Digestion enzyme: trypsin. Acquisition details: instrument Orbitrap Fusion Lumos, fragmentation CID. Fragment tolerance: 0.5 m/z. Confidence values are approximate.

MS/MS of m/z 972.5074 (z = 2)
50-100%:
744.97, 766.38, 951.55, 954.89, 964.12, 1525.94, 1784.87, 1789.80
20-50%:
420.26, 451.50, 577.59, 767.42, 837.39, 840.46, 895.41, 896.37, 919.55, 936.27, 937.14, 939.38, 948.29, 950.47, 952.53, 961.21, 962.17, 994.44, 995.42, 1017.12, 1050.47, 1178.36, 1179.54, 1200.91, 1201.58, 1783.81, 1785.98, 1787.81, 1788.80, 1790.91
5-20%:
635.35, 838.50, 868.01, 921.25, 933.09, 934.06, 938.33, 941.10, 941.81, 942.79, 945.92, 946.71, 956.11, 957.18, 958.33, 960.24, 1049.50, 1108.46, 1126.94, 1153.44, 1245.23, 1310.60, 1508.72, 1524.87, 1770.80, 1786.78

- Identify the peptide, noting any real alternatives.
  (+304.21)-DSQMALVESLEYVR
Confidence: confident, 99%

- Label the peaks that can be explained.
  420.26 b1, 635.35 b3, 766.38 y6 or b4, 837.39 b5, 838.50 b5 iso1, 895.41 y7, 950.47 b6, 994.44 y8, 1049.50 b7, 1524.87 y13

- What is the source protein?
  Midasin (MDN1, Q9NU22), residues 4454 to 4467.

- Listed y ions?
  y7, y8 and y13.